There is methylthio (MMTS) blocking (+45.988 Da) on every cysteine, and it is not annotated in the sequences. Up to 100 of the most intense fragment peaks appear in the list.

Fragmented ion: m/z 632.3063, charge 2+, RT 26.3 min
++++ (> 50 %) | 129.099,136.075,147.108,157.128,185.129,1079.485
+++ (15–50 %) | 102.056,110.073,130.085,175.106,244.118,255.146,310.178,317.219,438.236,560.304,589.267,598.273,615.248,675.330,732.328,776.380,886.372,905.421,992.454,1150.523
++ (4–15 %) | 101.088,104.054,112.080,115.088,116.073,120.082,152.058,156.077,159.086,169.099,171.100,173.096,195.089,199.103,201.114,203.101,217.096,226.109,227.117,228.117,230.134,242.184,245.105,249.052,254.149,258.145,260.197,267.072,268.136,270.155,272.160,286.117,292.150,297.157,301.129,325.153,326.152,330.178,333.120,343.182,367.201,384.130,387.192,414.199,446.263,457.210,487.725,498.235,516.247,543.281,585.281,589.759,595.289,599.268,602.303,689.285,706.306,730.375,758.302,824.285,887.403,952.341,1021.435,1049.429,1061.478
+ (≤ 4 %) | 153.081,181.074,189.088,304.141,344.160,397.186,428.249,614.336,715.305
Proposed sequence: LASSETDNEGLK
Confidence: 0.99
Modifications: none; Elemental formula: C51H86N14O23; Calculated mass: 1262.5990 Da; Mass error: -0.8 ppm; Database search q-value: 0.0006; Stretches of unproven order: L11-K12
Annotation:
immonium E	102.056
y1-17	130.085
b2	185.129
y2-18	242.184
b3-18	254.149
y2	260.197
b3	272.160
y3	317.219
internal NEGL	414.199
y4-18	428.249
y4	446.263
y9-18(2+)	487.725
y5-17	543.281
y5	560.304
y6	675.330
y7	776.380
y8-18	887.403
y8	905.421
y9	992.454
y10-18	1061.478
y10	1079.485
y11	1150.523

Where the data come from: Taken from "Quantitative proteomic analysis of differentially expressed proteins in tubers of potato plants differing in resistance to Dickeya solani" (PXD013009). The sample analysed here came from Solanum tuberosum. Sample conditions: material: tuber tissue. The enzyme used for digestion was trypsin. The spectra were recorded on Q Exactive.